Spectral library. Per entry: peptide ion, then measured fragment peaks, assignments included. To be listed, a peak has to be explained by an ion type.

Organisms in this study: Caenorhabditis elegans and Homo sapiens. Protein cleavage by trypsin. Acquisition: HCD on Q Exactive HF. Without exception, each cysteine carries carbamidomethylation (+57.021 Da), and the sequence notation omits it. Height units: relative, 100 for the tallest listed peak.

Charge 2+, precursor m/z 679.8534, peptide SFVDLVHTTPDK
110.072  15.5 [immonium H], 120.081  14.6 [immonium F], 129.102  13.0 [y1-H2O], 130.087  7.7 [y1-NH3]
147.113  17.1 [y1], 201.124  4.4 [internal DL-CO], 207.113  100.0 [a2], 213.087  4.4 [internal PD]
215.103  3.3 [internal VD], 229.118  3.9 [internal DL], 235.108  60.4 [b2], 237.135  3.2 [internal VH]
239.114  3.4 [internal HT], 262.141  4.6 [y2], 322.151  3.9 [internal HTT-H2O], 328.187  4.5 [internal VDL]
334.175  4.2 [b3], 340.161  5.1 [internal HTT], 359.192  24.8 [y3], 362.170  3.9 [internal FVD]
431.190  2.8 [b4-H2O], 439.232  2.8 [internal VHTT], 449.203  9.4 [b4], 460.243  7.4 [y4]
465.248  4.3 [internal DLVH], 513.269  3.1 [y9^2], 561.287  8.7 [y5], 562.805  7.8 [y10^2]
698.348  18.2 [y6], 797.414  11.1 [y7], 910.501  7.2 [y8], 1025.527  17.3 [y9]
1124.601  11.5 [y10]
Confidence in the match: 0.99

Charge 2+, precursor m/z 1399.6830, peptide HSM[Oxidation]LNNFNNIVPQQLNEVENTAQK
225.098  6.0 [b2], 258.144  6.6 [y2-NH3], 275.171  5.4 [y2], 346.208  8.3 [y3]
354.177  7.2 [internal PQQ], 372.133  4.3 [b3], 447.255  9.9 [y4], 467.262  4.2 [internal PQQL]
485.219  6.6 [b4], 561.301  12.6 [y5], 581.304  3.6 [internal PQQLN], 599.264  5.7 [b5]
690.342  18.4 [y6], 710.349  7.9 [internal PQQLNE], 713.307  6.2 [b6], 789.409  11.5 [y7]
860.371  6.6 [b7], 918.449  5.5 [y8], 974.424  5.7 [b8], 1032.497  9.5 [y9]
1071.425  4.0 [b9-NH3], 1088.456  10.2 [b9], 1110.529  3.7 [b19-H2O^2], 1137.544  19.5 [b10-CH4SO]
1145.596  7.2 [y10], 1173.556  5.8 [a10], 1184.514  6.7 [b10-NH3], 1201.547  25.7 [b10]
1218.589  4.1 [b21-NH3^2], 1236.612  44.4 [b11-CH4SO], 1256.598  4.9 [y11-NH3], 1273.624  8.1 [y11]
1282.589  4.0 [b11-H2O], 1283.585  11.6 [b11-NH3], 1300.611  43.3 [b11], 1367.689  7.3 [precursor-CH4SO^2]
1391.150  4.9 [precursor-NH3^2], 1480.749  7.3 [y13-H2O], 1481.724  17.2 [y13-NH3], 1498.751  100.0 [y13]
1597.820  19.2 [y14], 1710.883  4.7 [y15]
Confidence in the match: 0.99

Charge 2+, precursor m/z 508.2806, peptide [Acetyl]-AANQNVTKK
72.082  31.5 [immonium V], 74.061  13.6 [immonium T], 84.045  18.5 [immonium Q-NH3], 84.081  55.5 [immonium K-NH3]
86.061  29.0 [a1], 87.056  19.8 [immonium N], 101.071  29.3 [immonium Q], 114.055  42.2 [b1]
129.103  100.0 [y1-H2O], 130.087  44.2 [y1-NH3], 147.113  96.3 [y1], 185.092  44.7 [b2]
275.208  15.2 [y2], 299.135  13.7 [b3], 350.704  8.8 [y6-NH3^2], 376.257  23.9 [y3]
416.236  17.8 [y7^2], 427.192  8.8 [b4], 443.243  13.1 [y8-NH3^2], 451.755  18.9 [y8^2]
589.369  21.8 [y5], 700.397  17.0 [y6-NH3], 717.428  15.2 [y6], 814.438  11.8 [y7-NH3]
831.471  21.7 [y7], 885.471  10.4 [y8-NH3], 902.504  13.2 [y8]
Confidence in the match: 0.99

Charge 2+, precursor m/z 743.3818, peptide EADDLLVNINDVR
173.093  64.8 [a2], 175.119  85.4 [y1], 183.077  26.9 [b2-H2O], 201.088  23.3 [b2]
274.188  93.9 [y2], 413.130  54.3 [b4-H2O], 730.385  75.0 [y6], 829.455  100.0 [y7]
942.543  65.0 [y8]
Confidence in the match: 0.99

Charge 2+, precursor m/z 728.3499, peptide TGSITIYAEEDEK
102.055  30.5 [immonium E], 129.103  72.5 [y1-H2O], 130.087  35.7 [y1-NH3], 136.076  71.7 [immonium Y]
147.113  76.4 [y1], 159.076  48.8 [b2], 228.098  62.3 [b3-H2O], 246.108  68.9 [b3]
258.144  24.9 [y2-H2O], 276.155  22.3 [y2], 341.183  20.4 [b4-H2O], 360.193  100.0 [internal TIY-H2O]
378.200  27.3 [internal TIY], 391.181  25.2 [y3], 442.228  17.6 [b5-H2O], 520.228  26.7 [y4]
649.267  23.0 [y5], 720.307  38.3 [y6], 883.368  75.5 [y7], 996.453  33.7 [y8]
1097.504  52.2 [y9]
Confidence in the match: 0.99

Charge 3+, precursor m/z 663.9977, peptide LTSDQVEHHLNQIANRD
161.092  15.0 [internal TS-CO], 171.077  29.2 [internal TS-H2O], 187.144  81.0 [a2], 189.087  33.7 [internal TS]
197.129  41.4 [b2-H2O], 215.139  61.1 [b2], 216.098  14.9 [internal DQ-CO], 244.093  19.7 [internal DQ]
331.124  24.2 [internal SDQ], 404.185  17.4 [y3], 475.224  47.4 [y4], 540.780  31.8 [y9^2]
588.312  20.9 [y5], 609.313  40.2 [y10^2], 716.365  17.4 [y6], 723.370  30.9 [y12^2]
778.386  17.9 [y13-H2O^2], 778.888  35.6 [y13-NH3^2], 787.392  21.9 [y13^2], 830.413  56.5 [y7]
844.915  28.7 [y14^2], 879.913  18.0 [y15-NH3^2], 888.427  100.0 [y15^2], 930.430  14.2 [y16-NH3^2]
938.953  39.0 [y16^2], 943.497  49.3 [y8], 1080.549  69.4 [y9], 1217.604  24.4 [y10]
1346.644  15.8 [y11]
Confidence in the match: 0.99